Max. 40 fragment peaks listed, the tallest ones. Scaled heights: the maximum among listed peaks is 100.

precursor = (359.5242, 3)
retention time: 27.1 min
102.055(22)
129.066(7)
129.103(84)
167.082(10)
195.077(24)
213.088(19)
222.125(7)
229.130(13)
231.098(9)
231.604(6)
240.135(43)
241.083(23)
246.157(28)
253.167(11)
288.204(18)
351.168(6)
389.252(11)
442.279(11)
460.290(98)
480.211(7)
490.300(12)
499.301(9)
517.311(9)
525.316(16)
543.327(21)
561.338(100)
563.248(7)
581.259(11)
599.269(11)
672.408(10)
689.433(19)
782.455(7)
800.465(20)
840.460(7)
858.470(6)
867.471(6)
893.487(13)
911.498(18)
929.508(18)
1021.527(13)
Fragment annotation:
| m/z | ion |
|---|---|
| 246.157 | y2 +RA |
| 460.290 | y4 +TL |
| 561.338 | y5 +T |
| 689.433 | y6 +K |
| 229.130 | y2-NH3 |
| 442.279 | y4-H2O |
| 543.327 | y5-H2O |
| 672.408 | y6-NH3 |
| 800.465 | y7-H2O |
| 929.508 | y8-H2O |
| 241.083 | b2-H2O |
| 599.269 | b5-H2O |
| 102.055 | a1 |
| 231.098 | a2 |
Suggested sequence: EEEKTTLRA
How sure: 99%
Not ruled out: none close
Error: -0.2 ppm
Backbone bonds with an ion: 4 of 8
Source protein: Importin-11 (IPO11, Q9UI26)
Protein's organism: Homo sapiens
Neutral mass: 1075.551 Da
Order not fixed by the main ion series: T6-L7, R8-A9

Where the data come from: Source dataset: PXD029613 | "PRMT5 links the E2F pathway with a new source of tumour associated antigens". The material is from Homo sapiens. Sample details: strain: HCT116; material: colon cancer cells. Which protease was used? None; the peptides were measured undigested. Measured on Orbitrap Fusion Lumos.